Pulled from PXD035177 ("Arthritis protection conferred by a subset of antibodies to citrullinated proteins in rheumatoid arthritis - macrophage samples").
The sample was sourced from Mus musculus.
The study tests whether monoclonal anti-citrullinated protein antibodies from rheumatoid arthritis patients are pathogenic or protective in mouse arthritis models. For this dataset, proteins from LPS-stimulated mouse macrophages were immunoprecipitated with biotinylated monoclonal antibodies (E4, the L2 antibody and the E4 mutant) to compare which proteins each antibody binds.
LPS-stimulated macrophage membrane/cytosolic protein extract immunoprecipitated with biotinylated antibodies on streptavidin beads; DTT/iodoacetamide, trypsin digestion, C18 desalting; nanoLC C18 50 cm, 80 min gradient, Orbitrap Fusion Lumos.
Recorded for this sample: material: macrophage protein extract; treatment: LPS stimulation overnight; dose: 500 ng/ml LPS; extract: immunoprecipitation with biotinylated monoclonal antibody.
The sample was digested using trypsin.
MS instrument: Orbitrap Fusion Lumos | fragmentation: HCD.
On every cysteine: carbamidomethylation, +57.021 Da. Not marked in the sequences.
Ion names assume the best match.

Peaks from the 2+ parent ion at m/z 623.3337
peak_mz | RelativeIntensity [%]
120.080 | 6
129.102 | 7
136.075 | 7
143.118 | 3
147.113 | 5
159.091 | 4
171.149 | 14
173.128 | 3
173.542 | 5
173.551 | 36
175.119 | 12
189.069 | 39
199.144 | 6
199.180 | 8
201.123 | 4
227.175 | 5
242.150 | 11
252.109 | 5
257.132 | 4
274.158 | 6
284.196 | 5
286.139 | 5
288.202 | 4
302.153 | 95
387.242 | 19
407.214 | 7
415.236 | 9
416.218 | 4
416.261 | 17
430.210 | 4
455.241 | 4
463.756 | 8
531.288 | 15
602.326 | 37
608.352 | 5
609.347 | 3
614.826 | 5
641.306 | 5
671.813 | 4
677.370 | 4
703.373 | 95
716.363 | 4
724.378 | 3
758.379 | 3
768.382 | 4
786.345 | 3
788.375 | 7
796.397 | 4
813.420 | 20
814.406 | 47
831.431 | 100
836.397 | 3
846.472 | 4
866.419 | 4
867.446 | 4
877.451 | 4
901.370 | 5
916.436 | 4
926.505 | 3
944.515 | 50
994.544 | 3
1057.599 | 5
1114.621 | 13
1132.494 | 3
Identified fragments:
y1 175.119
y2 288.202
y3 416.261
y4 531.288
y5 602.326
y6 703.373
y7 831.431
y7++ 416.218
y8 944.515
y9 1057.599
y10 1114.621
b2 189.069
b3 302.153
b4 415.236
y7-H2O 813.420
y7-NH3 814.406
y7-H2O++ 407.214
y8-H2O 926.505
y8-H2O++ 463.756
a3 274.158
a4 387.242
p-NH3++ 614.826
internal LI-CO 199.180
internal LI 227.175
internal IQ 242.150
internal GLI 284.196
Possible peptides:
- MGLIQTADQLR, probability 99%
Modifications: none; Chemical formula: C52H92N16O17S; Precursor error: -1.5 ppm; Backbone bonds with an ion: 10 of 10; From protein: Tyrosine-protein phosphatase non-receptor type 1 (Ptpn1, P35821); Protein's organism: Mus musculus; Observed mass: 1244.653 Da; Residues whose order the peaks leave open: none